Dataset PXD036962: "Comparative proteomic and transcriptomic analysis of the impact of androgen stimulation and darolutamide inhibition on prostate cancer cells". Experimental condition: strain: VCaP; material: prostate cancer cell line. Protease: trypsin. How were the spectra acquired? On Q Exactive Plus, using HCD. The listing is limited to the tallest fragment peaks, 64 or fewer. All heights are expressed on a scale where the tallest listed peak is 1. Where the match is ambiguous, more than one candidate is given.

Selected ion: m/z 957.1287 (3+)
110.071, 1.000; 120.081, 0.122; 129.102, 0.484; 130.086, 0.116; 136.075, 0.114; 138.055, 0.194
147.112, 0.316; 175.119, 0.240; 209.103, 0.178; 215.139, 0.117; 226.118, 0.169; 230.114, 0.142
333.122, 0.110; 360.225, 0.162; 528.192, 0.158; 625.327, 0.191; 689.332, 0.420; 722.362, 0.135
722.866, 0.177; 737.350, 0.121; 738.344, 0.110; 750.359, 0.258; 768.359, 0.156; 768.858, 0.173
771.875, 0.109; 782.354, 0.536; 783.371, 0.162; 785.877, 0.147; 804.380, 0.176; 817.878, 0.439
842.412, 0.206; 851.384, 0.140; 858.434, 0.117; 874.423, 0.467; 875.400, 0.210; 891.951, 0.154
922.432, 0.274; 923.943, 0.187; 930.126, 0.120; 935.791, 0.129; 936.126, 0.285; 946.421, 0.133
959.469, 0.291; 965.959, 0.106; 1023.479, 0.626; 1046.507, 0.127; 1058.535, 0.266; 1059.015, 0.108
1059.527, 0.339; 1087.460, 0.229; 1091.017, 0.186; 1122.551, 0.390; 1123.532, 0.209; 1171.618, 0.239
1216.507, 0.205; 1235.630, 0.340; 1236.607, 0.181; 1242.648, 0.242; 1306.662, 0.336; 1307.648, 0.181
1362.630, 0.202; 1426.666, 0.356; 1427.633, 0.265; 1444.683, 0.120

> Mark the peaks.
147.112: y1 +K, 360.225: y3 +NV, 737.350: y6 +TM[Oxidation]E, 851.384: y7 +N, 922.432: y8 +A, 1023.479: y9 +T, 1122.551: y10 +V, 1235.630: y11 +L, 1306.662: y12 +A, 722.362: y13(2+) +H, 891.951: y16(2+) +EPL, 1091.017: y20(2+), 689.332: b6, 1087.460: b10, 1216.507: b11 +E, 1426.666: b13 +PL, 782.354: b14(2+) +H, 817.878: b15(2+) +A, 874.423: b16(2+) +L, 923.943: b17(2+) +V, 129.102: y1-H2O, 130.086: y1-NH3, 858.434: y8-CH4SO, 1362.630: y25-NH3(2+), 226.118: b2-H2O, 625.327: b6-CH4SO, 768.359: b7-H2O, 965.959: b18-NH3(2+), 935.791: p-CH4SO(3+), 209.103: int(HA), 333.122: int(GQM[Oxidation]), 528.192: int(PGEDE), 110.071: imm. H, 722.866: y13(2+) iso1, 936.126: p-CH4SO(3+) iso1

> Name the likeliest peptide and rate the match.
1. KDGQM[Oxidation]LPGEDEPLHALVTANTM[Oxidation]ENVK (prob. 0.99)

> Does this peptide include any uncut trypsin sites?
The count is 1, after K1.

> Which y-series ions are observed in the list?
y1, y3, y6, y7, y8, y9, y10, y11, y12, y13, y16 and y20.